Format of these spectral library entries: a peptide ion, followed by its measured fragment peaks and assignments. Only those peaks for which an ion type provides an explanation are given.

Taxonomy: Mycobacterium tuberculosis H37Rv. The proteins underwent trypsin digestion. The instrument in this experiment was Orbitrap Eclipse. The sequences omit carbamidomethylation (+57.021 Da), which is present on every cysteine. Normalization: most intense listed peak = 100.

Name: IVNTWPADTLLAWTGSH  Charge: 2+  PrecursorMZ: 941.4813
110.071	52	imm(H)
156.077	48	y1
159.092	100	imm(W)
185.164	55	a2
213.160	62	b2
284.125	59	PAD internal
327.204	35	b3
385.171	31	PADT internal
401.179	54	y4
410.238	33	b4-18
428.250	40	b4
587.260	59	y5
835.399	99	y15^2+
1268.626	86	y12
Certainty: 99%

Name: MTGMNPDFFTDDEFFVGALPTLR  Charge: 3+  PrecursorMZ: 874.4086
120.081	62	imm(F)
175.119	10	y1
199.108	2	PT internal
213.087	2	PD internal
219.149	6	FV-28 internal
228.134	2	VGA internal
231.061	2	DD internal
233.096	2	b2
245.077	5	DE internal
247.144	2	FV internal
249.123	2	FT internal
267.149	4	FF-28 internal
271.177	2	y2-17
272.107	3	b3-18
290.118	2	b3
295.144	2	FF internal
332.110	4	TDD internal
360.104	3	DDE internal
360.156	4	PDF internal
404.160	2	TGMN internal
461.156	3	TDDE internal
469.278	11	y4-17
479.176	2	FTDD internal
486.305	37	y4
518.176	2	b5-17
535.202	8	b5
599.390	14	y5
670.428	15	y6
723.302	3	PDFFTD internal
727.449	100	y7
747.284	4	b7
826.518	39	y8
876.340	2	b8-18
877.333	3	b8-17
894.354	7	b8
973.585	21	y9
1024.398	3	b9-17
1041.417	6	b9
1120.653	6	y10
1142.464	2	b10
1372.525	3	b12
1373.518	3	b12 isotope
1501.569	5	b13
Certainty: 99%

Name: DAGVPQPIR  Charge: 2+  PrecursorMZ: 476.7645
159.076	15	a2
175.119	21	y1
187.072	16	b2
244.094	34	b3
305.688	9	y5^2+
368.231	6	y3-17
385.258	14	y3
610.370	100	y5
Certainty: 98%

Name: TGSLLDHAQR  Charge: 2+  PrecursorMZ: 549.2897
159.076	15	b2
175.119	44	y1
228.099	21	b3-18
246.109	39	b3
258.145	11	GSL internal
303.177	12	y2
341.183	19	b4-18
370.197	19	y6^2+
374.215	22	y3
426.737	12	y7^2+
461.248	10	y8-18^2+
470.256	25	y8^2+
498.766	20	y9^2+
511.275	77	y4
540.285	19	precursor-18^2+
626.303	90	y5
721.376	26	y6-18
739.387	100	y6
852.469	21	y7
939.502	20	y8
Certainty: 99%

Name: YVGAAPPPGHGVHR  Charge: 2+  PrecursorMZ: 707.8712
136.076	11	imm(Y)
175.119	13	y1
235.144	19	a2
320.165	10	b3
380.208	11	y7^2+
391.203	9	b4
428.732	22	y8^2+
477.259	61	y9^2+
759.405	11	y7
856.458	21	y8
953.507	100	y9
1024.537	16	y10
1152.601	14	y12
Certainty: 99%

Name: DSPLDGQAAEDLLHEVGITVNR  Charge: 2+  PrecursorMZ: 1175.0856
110.071	19	imm(H)
175.119	33	y1
183.149	34	PL-28 internal
186.087	12	GQ internal
211.143	19	PL internal
257.125	13	GQA internal
267.109	11	HE internal
272.135	14	y2-17
282.108	24	b3-18
289.164	18	y2
300.120	10	b3
301.114	11	DGQ internal
316.113	8	AED internal
326.171	78	PLD internal
372.152	12	DGQA internal
383.194	13	PLDG internal
413.206	11	b4
489.280	45	y4
510.218	14	b5-18
511.253	30	PLDGQ internal
582.291	11	PLDGQA internal
602.361	12	y5
659.386	87	y6
758.455	62	y7
818.946	9	y15^2+
869.486	13	y8-18
887.497	63	y8
1024.554	100	y9
1137.638	40	y10
1250.719	55	y11
1365.742	20	y12
1366.755	26	y12 isotope
1494.810	11	y13
1565.821	14	y14
1636.873	10	y15
1637.886	13	y15 isotope
Certainty: 99%